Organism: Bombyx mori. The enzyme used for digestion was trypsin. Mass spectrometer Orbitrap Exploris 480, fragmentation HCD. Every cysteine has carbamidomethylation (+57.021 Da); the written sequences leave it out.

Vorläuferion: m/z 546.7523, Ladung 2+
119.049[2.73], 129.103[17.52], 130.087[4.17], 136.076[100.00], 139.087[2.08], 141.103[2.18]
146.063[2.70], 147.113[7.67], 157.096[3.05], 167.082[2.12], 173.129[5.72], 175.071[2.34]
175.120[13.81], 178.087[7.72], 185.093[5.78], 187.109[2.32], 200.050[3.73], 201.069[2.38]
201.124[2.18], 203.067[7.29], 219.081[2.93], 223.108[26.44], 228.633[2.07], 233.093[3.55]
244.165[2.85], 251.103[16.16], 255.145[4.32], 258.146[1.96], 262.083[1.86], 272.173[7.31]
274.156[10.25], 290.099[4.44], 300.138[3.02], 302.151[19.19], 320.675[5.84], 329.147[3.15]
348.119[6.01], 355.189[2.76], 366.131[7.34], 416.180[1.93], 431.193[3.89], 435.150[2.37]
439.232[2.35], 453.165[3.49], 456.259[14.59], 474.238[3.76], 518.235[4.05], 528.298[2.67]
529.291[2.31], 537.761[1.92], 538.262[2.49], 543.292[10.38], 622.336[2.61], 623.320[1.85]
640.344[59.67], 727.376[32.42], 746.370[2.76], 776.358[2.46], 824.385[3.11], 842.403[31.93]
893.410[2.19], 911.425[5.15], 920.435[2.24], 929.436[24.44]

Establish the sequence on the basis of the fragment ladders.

The precursor at m/z 546.7523 with charge 2+ has a neutral mass of 1091.490 Da.

y series (read from the C-terminus; start 19.018, water plus a proton):
y1 175.120: +156.102 = R
y2 272.173: +97.053 = P
y4 456.259: +184.086 = maybe P + S; order not shown
y5 543.292: +87.033 = S
y6 640.344: +97.052 = P
y7 727.376: +87.032 = S
y8 842.403: +115.027 = D
y9 929.436: +87.033 = S
From: last y ion; to: whole peptide (MH+); difference: 163.06 = Y

b ions in order from the N-terminus, measured from a proton (1.007):
b2 251.103: +250.096 = maybe S + Y; order not shown
b3 366.131: +115.028 = D
b4 453.165: +87.034 = S

From these steps alone: YSDSPS(184.086 Da)PR.

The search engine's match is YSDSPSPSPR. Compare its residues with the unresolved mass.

The gap of 184.086 is PS, calculated 184.085.
Peptide mass: 1091.488 Da (calculated).

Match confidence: confident, 99%
Annotation: imm Y 136.076, internal SP-CO 157.096, internal SP-H2O 167.082, internal SD-CO 175.071, y1 175.120, internal SP 185.093, internal SD 203.067, a2 223.108, b2-H2O 233.093, b2 251.103, y2-NH3 255.145, y2 272.173, internal SDS 290.099, y6²⁺ 320.675, b3-H2O 348.119, y7-H2O²⁺ 355.189, b3 366.131, b4-H2O 435.150, y4-NH3 439.232, b4 453.165, y4 456.259, y5 543.292, y6-H2O 622.336, y6-NH3 623.320, y6 640.344, y7 727.376, y8-H2O 824.385, y8 842.403, y9-H2O 911.425, y9 929.436